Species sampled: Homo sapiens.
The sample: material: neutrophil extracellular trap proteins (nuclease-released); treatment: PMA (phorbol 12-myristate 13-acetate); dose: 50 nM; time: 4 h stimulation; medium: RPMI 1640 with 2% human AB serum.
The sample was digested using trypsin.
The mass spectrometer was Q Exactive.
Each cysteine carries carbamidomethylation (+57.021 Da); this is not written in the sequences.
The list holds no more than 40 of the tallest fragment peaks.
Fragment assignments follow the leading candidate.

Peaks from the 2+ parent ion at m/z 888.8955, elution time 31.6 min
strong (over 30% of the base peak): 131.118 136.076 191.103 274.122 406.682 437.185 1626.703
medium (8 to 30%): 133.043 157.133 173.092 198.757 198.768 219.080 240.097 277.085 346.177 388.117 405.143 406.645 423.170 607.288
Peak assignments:
* 274.122 = b2
* 136.076 = imm. Y
* 191.103 = y2
* 437.185 = b3
* 277.085 = EM(ox) internal
* 219.080 = M(ox)A internal
* 173.092 = y2-H2O
* 607.288 = b5
* 423.170 = CYV internal
* 133.043 = imm. C(cam)
* 405.143 = QEM(ox) internal
First choice: LCYVALDFEQEM(ox)ATA
Confidence: probable, 85%
Close rivals: n/a
Molecular formula: C77H117N17O27S2 | Theoretical neutral mass: 1775.7746 Da | Mass error: +1.0 ppm | Intensity explained: 61% | Bonds covered: 4 of 14 | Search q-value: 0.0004 | Precursor neutral mass: 1775.776 Da | Peptide ends: one end was not made by the enzyme